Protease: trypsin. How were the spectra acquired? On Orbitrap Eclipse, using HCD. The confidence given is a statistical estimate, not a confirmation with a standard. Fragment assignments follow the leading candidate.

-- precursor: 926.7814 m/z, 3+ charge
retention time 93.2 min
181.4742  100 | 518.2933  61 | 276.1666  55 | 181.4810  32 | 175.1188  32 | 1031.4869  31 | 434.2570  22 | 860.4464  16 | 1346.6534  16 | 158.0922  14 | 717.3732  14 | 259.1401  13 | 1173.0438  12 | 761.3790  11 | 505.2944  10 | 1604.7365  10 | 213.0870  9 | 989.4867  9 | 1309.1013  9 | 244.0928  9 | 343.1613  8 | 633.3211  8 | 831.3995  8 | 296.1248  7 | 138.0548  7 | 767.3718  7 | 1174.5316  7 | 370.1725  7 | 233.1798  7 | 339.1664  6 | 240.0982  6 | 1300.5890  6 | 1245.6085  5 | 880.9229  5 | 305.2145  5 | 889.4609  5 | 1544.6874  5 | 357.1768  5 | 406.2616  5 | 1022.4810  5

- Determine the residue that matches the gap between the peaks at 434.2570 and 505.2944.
  Difference 71.0374, in line with alanine (A) (residue mass 71.0371).

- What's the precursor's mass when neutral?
  Using (m/z − 1.00728) × 3, the mass is 2777.322 Da.

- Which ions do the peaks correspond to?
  [(175.1188, "y1"), (276.1666, "y2"), (518.2933, "y4"), (633.3211, "y5"), (761.3790, "y6"), (860.4464, "y7"), (989.4867, "y8"), (1245.6085, "y10"), (1346.6534, "y11"), (1604.7365, "y13"), (880.9229, "y14(2+)"), (1031.4869, "y17(2+)"), (1173.0438, "y20(2+)"), (434.2570, "b1"), (505.2944, "b2"), (717.3732, "b4"), (889.4609, "b6"), (767.3718, "b11(2+)"), (831.3995, "b12(2+)"), (158.0922, "y1-NH3"), (259.1401, "y2-NH3"), (1022.4810, "y17-H2O(2+)"), (406.2616, "a1"), (213.0870, "internal PD"), (244.0928, "internal QD"), (343.1613, "internal VQD"), (357.1768, "internal QQ(+0.98)V"), (305.2145, "cleaved tag")]

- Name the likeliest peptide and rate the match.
  (+304.21)-EAPDTAEREETQQQ(+0.98)VQDLETR
Chance of being right: 95%

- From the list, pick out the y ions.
  y1, y2, y4, y5, y6, y7, y8, y10, y11, y13, y14, y17 and y20.

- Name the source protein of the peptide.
  Homer protein homolog 3 (Homer3, Q99JP6, Mus musculus), residues 278 to 298.